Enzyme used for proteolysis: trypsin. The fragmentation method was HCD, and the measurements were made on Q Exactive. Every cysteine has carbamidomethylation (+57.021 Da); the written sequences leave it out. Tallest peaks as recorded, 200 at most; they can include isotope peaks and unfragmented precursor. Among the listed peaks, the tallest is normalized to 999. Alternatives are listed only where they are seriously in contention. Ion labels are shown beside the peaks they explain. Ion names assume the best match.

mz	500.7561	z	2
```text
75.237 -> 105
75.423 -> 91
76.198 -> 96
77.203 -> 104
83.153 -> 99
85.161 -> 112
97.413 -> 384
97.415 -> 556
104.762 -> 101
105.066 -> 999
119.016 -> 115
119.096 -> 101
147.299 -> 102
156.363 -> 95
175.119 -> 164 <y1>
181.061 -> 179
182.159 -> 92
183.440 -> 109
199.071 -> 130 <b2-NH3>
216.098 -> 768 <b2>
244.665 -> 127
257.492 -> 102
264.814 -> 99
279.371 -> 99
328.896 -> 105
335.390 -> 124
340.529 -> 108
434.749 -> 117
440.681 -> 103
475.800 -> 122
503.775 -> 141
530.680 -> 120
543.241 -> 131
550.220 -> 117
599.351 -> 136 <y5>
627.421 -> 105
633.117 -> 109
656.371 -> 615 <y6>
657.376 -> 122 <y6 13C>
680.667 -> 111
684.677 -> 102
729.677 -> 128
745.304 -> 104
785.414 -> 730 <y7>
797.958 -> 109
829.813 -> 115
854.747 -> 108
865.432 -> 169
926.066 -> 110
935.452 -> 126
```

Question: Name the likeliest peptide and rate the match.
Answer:
1) SQEGPVVER (99%)

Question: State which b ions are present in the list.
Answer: b2.

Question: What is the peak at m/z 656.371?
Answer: That peak, m/z 656.371, is y6: the last 6 residues (GPVVER), charge 1+.

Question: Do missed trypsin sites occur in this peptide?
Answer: Zero.